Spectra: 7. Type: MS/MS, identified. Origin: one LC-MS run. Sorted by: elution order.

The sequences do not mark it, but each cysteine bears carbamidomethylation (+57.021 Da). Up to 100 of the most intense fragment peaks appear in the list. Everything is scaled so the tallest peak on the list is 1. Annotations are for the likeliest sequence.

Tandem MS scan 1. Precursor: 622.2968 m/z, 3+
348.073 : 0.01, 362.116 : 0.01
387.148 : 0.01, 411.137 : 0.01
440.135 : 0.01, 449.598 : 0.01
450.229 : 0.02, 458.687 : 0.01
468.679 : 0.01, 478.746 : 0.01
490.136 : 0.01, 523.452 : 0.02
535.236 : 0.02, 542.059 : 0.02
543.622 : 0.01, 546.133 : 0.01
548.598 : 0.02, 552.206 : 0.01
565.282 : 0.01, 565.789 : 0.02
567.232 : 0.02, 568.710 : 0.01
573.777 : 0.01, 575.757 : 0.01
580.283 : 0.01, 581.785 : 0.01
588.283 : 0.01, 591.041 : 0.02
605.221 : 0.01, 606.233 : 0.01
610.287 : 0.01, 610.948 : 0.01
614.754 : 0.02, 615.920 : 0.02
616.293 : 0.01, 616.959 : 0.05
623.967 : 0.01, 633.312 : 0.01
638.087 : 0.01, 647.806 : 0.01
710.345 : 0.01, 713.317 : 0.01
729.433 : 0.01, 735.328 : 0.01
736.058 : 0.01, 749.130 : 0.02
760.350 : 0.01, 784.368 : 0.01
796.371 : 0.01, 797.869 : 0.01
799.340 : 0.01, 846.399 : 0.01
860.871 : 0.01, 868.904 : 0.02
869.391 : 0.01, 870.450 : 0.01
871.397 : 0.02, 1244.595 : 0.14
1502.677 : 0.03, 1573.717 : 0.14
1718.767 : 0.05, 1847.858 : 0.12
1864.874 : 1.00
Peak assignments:
y11 2+ 565.282
precursor-H2O 3+ 616.293
y15 1502.677
y16 1573.717
b17 1718.767
precursor 1864.874
Sequence: KYAGSDNGSAANRPEAEK, probability 90%
Elemental formula: C76H121N25O30
Monoisotopic mass: 1863.8711 Da
Error: -1.4 ppm
Protein match: Lipolytic protein G-D-S-L family (Amuc_0455, B2UNI1)

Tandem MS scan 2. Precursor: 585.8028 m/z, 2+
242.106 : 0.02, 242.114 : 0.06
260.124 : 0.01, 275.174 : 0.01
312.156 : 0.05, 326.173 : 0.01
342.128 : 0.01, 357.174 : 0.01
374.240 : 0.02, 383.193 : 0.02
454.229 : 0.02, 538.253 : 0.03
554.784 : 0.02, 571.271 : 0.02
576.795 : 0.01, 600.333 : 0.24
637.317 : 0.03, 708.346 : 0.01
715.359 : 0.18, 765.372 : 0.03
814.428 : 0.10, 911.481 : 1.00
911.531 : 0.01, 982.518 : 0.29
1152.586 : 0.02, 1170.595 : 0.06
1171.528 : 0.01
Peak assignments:
b3-H2O 242.114
b3 260.124
y2 275.174
int PVD 312.156
int PEV 326.173
int DPE 342.128
b4 357.174
y3 374.240
int APVD 383.193
int PEVQ 454.229
int PVDPE 538.253
b6 571.271
precursor-H2O 2+ 576.795
y5 600.333
int PVDPEV 637.317
y6 715.359
y7 814.428
y8 911.481
y9 982.518
precursor 1170.595
Sequence: TSAPVDPEVQK, probability 99%
Elemental formula: C50H83N13O19
Monoisotopic mass: 1169.5928 Da
Error: -1.5 ppm
Protein match: Methylmalonyl-CoA carboxytransferase (Amuc_2034, B2UP73)

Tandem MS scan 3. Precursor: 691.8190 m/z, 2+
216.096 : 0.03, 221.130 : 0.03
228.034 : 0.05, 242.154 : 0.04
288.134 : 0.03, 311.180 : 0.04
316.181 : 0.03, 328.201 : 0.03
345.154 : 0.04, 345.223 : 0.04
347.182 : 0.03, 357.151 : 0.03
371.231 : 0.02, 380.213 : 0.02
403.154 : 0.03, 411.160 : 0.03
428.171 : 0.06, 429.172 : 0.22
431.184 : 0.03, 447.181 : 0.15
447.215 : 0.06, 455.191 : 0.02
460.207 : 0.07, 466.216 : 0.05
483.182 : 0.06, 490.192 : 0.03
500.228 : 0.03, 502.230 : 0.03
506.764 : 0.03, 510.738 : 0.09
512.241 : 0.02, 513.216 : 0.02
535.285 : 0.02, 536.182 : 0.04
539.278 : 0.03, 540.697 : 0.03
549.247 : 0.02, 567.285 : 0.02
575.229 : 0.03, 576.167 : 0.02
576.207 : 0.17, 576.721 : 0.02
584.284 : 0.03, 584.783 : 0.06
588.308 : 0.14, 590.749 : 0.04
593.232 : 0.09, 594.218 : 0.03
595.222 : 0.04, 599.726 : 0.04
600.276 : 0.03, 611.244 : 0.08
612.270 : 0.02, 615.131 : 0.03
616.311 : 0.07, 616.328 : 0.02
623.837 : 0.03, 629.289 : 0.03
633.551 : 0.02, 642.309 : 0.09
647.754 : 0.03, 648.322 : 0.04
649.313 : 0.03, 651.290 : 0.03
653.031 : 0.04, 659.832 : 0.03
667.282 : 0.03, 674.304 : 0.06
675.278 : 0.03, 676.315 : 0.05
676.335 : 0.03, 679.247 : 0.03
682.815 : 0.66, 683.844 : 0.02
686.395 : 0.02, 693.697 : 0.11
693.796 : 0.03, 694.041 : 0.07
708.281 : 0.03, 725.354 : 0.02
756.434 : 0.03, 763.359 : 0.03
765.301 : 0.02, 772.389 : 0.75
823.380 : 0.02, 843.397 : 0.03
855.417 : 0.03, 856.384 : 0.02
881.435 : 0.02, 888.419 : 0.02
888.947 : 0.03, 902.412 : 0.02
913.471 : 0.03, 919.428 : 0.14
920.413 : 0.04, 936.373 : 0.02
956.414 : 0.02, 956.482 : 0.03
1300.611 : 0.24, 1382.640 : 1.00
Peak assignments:
b2 216.096
y3-NH3 328.201
b3-H2O 345.154
y3 345.223
b4-NH3 447.181
y9-NH3 2+ 502.230
y9 2+ 510.738
y10 2+ 584.284
y5 588.308
b5-H2O 593.232
b5-NH3 594.218
b5 611.244
precursor-H2O 2+ 682.815
y7 772.389
y8-NH3 902.412
y8 919.428
Sequence: QSFTM[Oxidation]PSNELGR, probability 99%
Elemental formula: C57H91N17O21S
Monoisotopic mass: 1381.6296 Da
Error: -4.5 ppm
Protein match: Aspartokinase (Amuc_1965, B2UNR2)

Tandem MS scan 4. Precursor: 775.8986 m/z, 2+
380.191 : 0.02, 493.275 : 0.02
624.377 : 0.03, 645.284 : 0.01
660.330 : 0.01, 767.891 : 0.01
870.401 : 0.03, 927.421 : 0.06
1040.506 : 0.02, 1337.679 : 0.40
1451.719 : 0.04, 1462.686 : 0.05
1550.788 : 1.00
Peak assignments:
b4-H2O 380.191
b5-H2O 493.275
b6 624.377
y13-H2O 2+ 660.330
y8 870.401
y9 927.421
y10 1040.506
y13 1337.679
y14 1451.719
precursor 1550.788
Sequence: VNPSLLGGHEEGSVR, probability 90%
Elemental formula: C65H107N21O23
Monoisotopic mass: 1549.7849 Da
Error: -1.4 ppm
Protein match: HEAT repeat domain-containing protein (Amuc_0420, B2UNE6)

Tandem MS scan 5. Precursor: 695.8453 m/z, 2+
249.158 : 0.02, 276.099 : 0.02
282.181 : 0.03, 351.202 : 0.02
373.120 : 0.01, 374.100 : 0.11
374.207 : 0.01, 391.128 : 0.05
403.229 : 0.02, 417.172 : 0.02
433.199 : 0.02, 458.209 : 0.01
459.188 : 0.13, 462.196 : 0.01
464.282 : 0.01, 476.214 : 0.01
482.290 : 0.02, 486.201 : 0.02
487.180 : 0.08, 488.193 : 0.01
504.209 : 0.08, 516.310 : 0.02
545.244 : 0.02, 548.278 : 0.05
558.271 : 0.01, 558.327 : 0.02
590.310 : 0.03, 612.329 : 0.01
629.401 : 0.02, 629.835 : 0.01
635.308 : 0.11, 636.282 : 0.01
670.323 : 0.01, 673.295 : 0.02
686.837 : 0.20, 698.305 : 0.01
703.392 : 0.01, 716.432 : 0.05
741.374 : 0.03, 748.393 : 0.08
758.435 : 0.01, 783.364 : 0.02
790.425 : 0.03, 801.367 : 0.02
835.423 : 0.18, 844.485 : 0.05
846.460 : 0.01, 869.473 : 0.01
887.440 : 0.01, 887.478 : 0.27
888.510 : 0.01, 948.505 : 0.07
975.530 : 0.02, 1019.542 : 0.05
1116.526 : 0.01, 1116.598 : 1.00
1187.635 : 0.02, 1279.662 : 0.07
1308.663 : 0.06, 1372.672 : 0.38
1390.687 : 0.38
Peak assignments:
b2 276.099
b3-NH3 374.100
b3 391.128
a4 476.214
b4-H2O 486.201
b4-NH3 487.180
b4 504.209
y5 590.310
int PSISNL 612.329
precursor-H2O 2+ 686.837
y6 703.392
b7-H2O 783.364
y7 790.425
y8-H2O 869.473
y8 887.478
precursor 1390.687
Sequence: QM[Oxidation]DIPSISNLEK, probability 99%
Elemental formula: C58H99N15O22S
Monoisotopic mass: 1389.6810 Da
Error: -3.5 ppm
Further peaks fit a co-eluting peptide: MAVDQQSLIIDR, charge 2, m/z 694.86; its peaks: y3 403.229, y4 516.310, b6 673.295, y7 844.485

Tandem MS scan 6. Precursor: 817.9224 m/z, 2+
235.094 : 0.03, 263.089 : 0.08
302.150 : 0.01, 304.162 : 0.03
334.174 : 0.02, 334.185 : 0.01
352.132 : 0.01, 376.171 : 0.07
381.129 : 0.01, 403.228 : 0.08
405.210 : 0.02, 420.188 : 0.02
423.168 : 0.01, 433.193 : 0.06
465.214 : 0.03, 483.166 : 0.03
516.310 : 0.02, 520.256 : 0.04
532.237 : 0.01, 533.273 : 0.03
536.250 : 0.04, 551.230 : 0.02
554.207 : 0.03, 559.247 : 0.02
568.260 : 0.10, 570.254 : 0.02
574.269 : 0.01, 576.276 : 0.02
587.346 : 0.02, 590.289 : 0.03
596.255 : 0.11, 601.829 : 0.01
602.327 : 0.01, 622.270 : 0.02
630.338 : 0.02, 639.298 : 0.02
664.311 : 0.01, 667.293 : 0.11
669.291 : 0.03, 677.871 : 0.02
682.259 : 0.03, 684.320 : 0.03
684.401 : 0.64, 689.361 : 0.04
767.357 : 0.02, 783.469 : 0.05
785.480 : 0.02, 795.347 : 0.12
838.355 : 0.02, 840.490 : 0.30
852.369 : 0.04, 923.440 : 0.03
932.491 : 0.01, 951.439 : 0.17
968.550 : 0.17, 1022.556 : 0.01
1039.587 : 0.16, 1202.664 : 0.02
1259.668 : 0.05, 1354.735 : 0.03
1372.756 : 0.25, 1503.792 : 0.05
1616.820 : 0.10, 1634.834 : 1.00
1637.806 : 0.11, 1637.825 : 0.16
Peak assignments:
a2 235.094
b2 263.089
int MIG 302.150
y2 304.162
int IGY 334.174
b3 376.171
y3 403.228
int IGYA 405.210
int GYAQ 420.188
b4 433.193
int MIGY 465.214
y4 516.310
a5 568.260
y5 587.346
b5 596.255
y11 2+ 601.829
y11 2+ 13C 602.327
y12 2+ 630.338
a6 639.298
b6 667.293
y13-H2O 2+ 677.871
y6 684.401
a7 767.357
y7 783.469
b7 795.347
y8 840.490
b8 852.369
a9 923.440
b9 951.439
y9 968.550
y10-NH3 1022.556
y10 1039.587
y12 1259.668
y13-H2O 1354.735
y13 1372.756
y14 1503.792
precursor 1634.834
Sequence: MMIGYAQGVPAIVER, probability 99%
Elemental formula: C72H119N19O20S2
Monoisotopic mass: 1633.8320 Da
Error: -1.1 ppm
Protein match: Nickel-dependent hydrogenase large subunit (Amuc_2129, B2UPR0)

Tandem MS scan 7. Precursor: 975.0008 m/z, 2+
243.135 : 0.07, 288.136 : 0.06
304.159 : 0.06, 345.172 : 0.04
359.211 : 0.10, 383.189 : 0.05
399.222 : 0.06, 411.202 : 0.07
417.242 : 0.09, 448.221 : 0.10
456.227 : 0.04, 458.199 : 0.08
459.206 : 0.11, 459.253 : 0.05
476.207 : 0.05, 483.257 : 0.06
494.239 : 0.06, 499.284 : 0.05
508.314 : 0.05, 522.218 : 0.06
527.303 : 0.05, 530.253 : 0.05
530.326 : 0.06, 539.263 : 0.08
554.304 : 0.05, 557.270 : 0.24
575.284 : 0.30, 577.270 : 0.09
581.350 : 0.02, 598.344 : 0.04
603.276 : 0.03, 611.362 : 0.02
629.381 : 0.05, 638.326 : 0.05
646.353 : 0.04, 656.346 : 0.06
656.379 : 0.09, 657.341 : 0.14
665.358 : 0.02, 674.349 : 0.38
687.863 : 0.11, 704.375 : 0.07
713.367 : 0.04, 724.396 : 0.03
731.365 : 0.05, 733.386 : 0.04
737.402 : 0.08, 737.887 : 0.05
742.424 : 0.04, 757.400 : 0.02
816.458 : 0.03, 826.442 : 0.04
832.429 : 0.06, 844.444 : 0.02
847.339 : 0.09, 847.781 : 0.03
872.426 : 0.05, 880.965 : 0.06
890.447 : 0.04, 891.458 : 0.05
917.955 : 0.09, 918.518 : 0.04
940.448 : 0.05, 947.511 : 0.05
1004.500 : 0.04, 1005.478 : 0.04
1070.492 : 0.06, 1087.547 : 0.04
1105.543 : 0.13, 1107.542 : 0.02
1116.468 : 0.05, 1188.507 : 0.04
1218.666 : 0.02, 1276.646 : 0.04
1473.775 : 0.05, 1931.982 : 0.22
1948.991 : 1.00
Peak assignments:
int VGM 288.136
y2 304.159
b4 345.172
y3 417.242
a5 448.221
b5-H2O 458.199
b5 476.207
y9-NH3 2+ 494.239
y4 530.326
b6-H2O 557.270
b6 575.284
y12 2+ 638.326
a7 646.353
b7-H2O 656.346
b7 674.349
y13 2+ 687.863
y6 704.375
b8-H2O 713.367
b8 731.365
y14 2+ 737.402
a9 816.458
b9-H2O 826.442
b9 844.444
y8-H2O 872.426
y17 2+ 880.965
y8 890.447
y8 13C 891.458
y9 1004.500
y10-H2O 1087.547
y10 1105.543
y14 1473.775
precursor 1948.991
Sequence: TSVGMVVGLTNADSSILER, probability 99%
Elemental formula: C81H141N23O30S
Monoisotopic mass: 1947.9935 Da
Error: -3.3 ppm
Protein match: Orotidine-5'-phosphate decarboxylase (Amuc_1223, B2URG3)

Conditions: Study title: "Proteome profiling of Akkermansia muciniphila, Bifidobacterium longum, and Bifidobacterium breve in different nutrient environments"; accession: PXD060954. The analysed material came from Akkermansia muciniphila ATCC BAA-835. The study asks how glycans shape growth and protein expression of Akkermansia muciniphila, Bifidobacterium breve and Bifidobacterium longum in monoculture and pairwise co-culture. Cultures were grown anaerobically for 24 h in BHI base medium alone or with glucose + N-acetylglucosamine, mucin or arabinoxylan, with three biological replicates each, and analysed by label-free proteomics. Sample details: strain: ATCC BAA-835; treatment: monoculture; medium: BHI base medium; material: cell pellet; time: 24 h. The protease here was trypsin. For these measurements the instrument was timsTOF Pro.